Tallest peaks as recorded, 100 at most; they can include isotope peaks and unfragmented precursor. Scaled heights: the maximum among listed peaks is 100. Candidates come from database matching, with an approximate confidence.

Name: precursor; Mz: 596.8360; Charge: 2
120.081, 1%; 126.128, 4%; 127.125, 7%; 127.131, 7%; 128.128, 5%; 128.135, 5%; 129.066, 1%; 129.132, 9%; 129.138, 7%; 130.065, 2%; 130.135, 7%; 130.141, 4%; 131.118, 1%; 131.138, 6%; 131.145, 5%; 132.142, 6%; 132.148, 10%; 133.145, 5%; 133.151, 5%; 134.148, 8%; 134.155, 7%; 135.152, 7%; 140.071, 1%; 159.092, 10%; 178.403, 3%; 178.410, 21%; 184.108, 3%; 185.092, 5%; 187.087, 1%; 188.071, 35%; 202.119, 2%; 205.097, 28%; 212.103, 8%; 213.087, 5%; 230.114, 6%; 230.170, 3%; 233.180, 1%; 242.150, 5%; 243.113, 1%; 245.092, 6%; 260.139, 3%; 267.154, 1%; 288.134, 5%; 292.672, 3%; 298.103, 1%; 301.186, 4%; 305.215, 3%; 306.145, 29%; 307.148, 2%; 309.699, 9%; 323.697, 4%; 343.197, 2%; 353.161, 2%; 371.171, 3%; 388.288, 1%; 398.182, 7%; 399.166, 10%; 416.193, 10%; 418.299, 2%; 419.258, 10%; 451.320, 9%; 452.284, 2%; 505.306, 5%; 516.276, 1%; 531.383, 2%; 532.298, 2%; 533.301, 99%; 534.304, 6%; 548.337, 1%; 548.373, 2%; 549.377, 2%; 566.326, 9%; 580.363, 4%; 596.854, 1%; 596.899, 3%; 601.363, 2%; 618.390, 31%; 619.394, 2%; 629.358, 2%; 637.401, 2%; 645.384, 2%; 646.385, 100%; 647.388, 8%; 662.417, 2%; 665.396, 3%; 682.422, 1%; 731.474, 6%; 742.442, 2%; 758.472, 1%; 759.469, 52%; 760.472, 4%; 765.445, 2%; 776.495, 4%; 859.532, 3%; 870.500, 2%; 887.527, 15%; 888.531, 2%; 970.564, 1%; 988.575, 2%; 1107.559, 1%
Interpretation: (tmtpro)-NNIIQTW (prob. 99%)
Calculated mass: 1191.6573 Da
Explained intensity: 75%
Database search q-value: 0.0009
Organism: Homo sapiens
Specificity: one end was not made by the enzyme
Peak identities: 126.13 is reporter ion, 127.13 is reporter ion, 127.13 is reporter ion, 128.13 is reporter ion, 128.14 is reporter ion, 129.13 is reporter ion, 129.14 is reporter ion, 130.14 is reporter ion, 130.14 is reporter ion, 131.14 is reporter ion, 131.15 is reporter ion, 132.14 is reporter ion, 132.15 is reporter ion, 133.15 is reporter ion, 133.15 is reporter ion, 134.15 is reporter ion, 134.16 is reporter ion, 135.15 is reporter ion, 159.09 is W immonium, 187.09 is y_1-H2O, 202.12 is QT-CO internal, 205.10 is y_1, 212.10 is QT-H2O internal, 230.11 is QT internal, 242.15 is IQ internal, 288.13 is y_2-H2O, 305.22 is cleaved tag, 306.15 is y_2, 307.15 is y_2 13C, 343.20 is IQT internal, 416.19 is y_3-H2O, 419.26 is b_1, 505.31 is a_2, 516.28 is b_2-NH3, 533.30 is b_2, 534.30 is b_2 13C, 618.39 is a_3, 619.39 is a_3 13C, 629.36 is b_3-NH3, 646.39 is b_3, 647.39 is b_3 13C, 731.47 is a_4, 742.44 is b_4-NH3, 759.47 is b_4, 760.47 is b_4 13C, 859.53 is a_5, 870.50 is b_5-NH3, 887.53 is b_5, 888.53 is b_5 13C, 970.56 is b_6-H2O, 988.58 is b_6

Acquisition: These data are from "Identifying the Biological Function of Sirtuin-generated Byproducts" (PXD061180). The analysed material came from Homo sapiens. Conditions of this sample: strain: HCT116; material: cell lysate; extract: soluble fraction after 48-58 °C heat gradient; multiplexed treatments: water control, O-acetyl-ADP-ribose, ADP-ribose, nicotinamide, NAD, AMP (1 mM each). Digestion of the proteins employed trypsin. Instrument: Orbitrap Fusion Lumos, HCD.